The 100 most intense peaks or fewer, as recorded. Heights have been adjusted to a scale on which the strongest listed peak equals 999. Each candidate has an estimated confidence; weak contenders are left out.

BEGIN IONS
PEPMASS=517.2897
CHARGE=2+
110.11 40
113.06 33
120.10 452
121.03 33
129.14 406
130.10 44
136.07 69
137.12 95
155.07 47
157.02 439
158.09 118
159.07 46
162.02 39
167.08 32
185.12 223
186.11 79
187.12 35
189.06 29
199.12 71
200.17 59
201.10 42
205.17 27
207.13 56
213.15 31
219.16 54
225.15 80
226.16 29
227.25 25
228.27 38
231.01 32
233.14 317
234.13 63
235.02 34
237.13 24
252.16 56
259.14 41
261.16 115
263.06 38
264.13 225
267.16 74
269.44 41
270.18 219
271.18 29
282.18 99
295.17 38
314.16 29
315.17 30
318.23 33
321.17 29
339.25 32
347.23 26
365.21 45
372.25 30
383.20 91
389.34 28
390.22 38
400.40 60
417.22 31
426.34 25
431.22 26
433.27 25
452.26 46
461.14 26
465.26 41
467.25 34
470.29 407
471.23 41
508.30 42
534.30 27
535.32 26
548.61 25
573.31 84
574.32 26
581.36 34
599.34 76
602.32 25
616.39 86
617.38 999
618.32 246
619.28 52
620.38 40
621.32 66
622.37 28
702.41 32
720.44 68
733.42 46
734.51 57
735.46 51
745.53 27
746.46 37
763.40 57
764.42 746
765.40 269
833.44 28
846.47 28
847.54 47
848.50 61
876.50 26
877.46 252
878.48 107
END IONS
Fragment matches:
  185.12 y1 +R[+10.0083]
  282.18 y2 +P
  383.20 y3 +T
  470.29 y4 +S
  617.38 y5 +F
  764.42 y6 +F
  877.46 y7 +L
  157.02 b2 +GV
  270.18 b3 +L
  417.22 b4 +F
  167.08 y1-H2O
  264.13 y2-H2O
  365.21 y3-H2O
  452.26 y4-H2O
  599.34 y5-H2O
  252.16 b3-H2O
  129.14 a2
  120.10 imm(F)
  471.23 y4 isotope
  618.32 y5 isotope
  765.40 y6 isotope
  878.48 y7 isotope
Peptide call: GVLFFSTPR[+10.0083] (confidence 99%)
Monoisotopic mass: 1032.5632 Da
Precursor mass error: +1.6 ppm
Source protein: Anaphase-promoting complex subunit 2 (ANAPC2, Q9UJX6)
Observed mass: 1032.565 Da
Residues whose order the peaks leave open: G1-V2

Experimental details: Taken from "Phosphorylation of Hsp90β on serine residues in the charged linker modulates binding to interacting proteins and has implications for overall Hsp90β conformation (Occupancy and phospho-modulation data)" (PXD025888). Biological source: Homo sapiens. MS used: Orbitrap Fusion. Fragment tolerance: 0.5 m/z.